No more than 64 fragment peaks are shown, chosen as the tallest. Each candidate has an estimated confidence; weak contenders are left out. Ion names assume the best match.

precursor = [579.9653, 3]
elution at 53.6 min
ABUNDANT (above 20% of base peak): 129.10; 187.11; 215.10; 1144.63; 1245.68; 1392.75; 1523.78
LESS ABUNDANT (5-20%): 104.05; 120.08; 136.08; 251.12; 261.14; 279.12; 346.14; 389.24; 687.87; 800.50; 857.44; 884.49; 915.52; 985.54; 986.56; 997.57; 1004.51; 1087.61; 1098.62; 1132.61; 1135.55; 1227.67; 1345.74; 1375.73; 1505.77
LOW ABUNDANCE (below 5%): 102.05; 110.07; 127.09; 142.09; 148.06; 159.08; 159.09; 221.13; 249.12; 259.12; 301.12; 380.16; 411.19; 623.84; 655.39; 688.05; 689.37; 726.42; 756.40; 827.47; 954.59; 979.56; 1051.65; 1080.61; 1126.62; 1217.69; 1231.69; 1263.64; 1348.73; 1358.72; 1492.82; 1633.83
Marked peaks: 148.06 = y1 +E, 261.14 = y2 +L, 389.24 = y3 +K, 800.50 = y7, 915.52 = y8 +D, 986.56 = y9 +A, 1087.61 = y10 +T, 1144.63 = y11 +G, 1245.68 = y12 +T, 1392.75 = y13 +F, 1523.78 = y14 +M, 215.10 = b2 +DV, 346.14 = b3 +M, 1126.62 = y11-H2O, 1227.67 = y12-H2O, 1375.73 = y13-NH3, 687.87 = y13-H2O(2+), 1505.77 = y14-H2O, 187.11 = a2, 159.08 = internal-TG, 221.13 = internal-FT-CO, 249.12 = internal-FT, 251.12 = internal-MF-CO, 279.12 = internal-MF, 380.16 = internal-MFT, 102.05 = immonium E, 104.05 = immonium M, 120.08 = immonium F
Hits:
  DVMFTGTADGRVVKLE - 99%
Modified residues: none; Formula: C75H124N20O25S; Calculated mass: 1736.8767 Da; Share of listed intensity explained: 77%; Bond coverage: 11 of 15; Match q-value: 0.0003; Source protein: Adipocyte plasma membrane-associated protein (APMAP, Q3T0E5); Protein positions: 109-124; Taxon: Bos taurus

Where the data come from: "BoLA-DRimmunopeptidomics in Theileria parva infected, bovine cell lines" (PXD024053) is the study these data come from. Material from Bos taurus was analysed. The peptides went into the measurement without being digested by a protease.